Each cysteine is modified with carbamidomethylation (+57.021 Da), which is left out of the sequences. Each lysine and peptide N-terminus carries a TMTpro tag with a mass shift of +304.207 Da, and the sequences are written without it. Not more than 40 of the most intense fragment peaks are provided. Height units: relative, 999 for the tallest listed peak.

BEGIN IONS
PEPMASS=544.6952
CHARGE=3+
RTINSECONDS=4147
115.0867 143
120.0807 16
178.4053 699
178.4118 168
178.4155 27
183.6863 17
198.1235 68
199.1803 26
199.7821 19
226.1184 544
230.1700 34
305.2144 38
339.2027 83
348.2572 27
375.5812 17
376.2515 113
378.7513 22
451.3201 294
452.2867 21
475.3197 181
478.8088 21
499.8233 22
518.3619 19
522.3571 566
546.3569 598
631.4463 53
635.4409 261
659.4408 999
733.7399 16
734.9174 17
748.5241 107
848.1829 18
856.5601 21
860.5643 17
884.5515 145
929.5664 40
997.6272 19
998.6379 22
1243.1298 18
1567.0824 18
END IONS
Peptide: AVALPQLLAK
Probability correct: 0.99
Elemental formula: C64[13C]14H136N14[15N]4O18
Mass error: +0.4 ppm
Intensity explained: 76%
Bond coverage: 8 of 9
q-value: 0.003
Protein match: Cohesin subunit SA-2 (STAG2, Q8N3U4)
Residues: 568-577
Precursor neutral mass: 1631.064 Da
Residues the ladder does not order: P5-Q6
Identified fragments:
198.12  int. PQ-CO
226.12  int. PQ
305.21  tag ion
339.20  int. LPQ
348.26  a1+
376.25  b1+
451.32  y1+
452.29  int. LPQL
475.32  b2+
478.81  y6-NH3++
518.36  a3+
522.36  y2+
546.36  b3+
631.45  a4+
635.44  y3+
659.44  b4+
748.52  y4+
856.56  a6+
884.55  b6+
997.63  b7+
998.64  b7+ isotope

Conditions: The sample was sourced from Homo sapiens. Enzyme: trypsin. Fragmentation was carried out by HCD, with Orbitrap Fusion Lumos as the instrument.